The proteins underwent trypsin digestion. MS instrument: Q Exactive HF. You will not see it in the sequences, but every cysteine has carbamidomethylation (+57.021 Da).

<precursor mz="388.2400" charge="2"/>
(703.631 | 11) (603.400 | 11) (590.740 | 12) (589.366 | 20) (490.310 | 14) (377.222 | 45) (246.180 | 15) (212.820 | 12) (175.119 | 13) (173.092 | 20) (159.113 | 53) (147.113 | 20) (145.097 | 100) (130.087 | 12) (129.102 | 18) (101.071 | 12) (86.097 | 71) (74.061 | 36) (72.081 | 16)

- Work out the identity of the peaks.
  145.097,a2
86.097,immonium L/I
377.222,y3
74.061,a1
173.092,b2
147.113,y1
129.102,y1-H2O
72.081,immonium V
246.180,y2
490.310,y4
130.087,y1-NH3
603.400,y5

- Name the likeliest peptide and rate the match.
  - TAIIMVK | 99%

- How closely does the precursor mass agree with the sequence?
  m/z calculated: 388.2409. Resulting error: -2.4 ppm.

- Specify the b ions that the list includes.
  b2.

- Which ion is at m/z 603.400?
  What appears at m/z 603.400 is y5, namely the last 5 residues (IIMVK), charge 1+.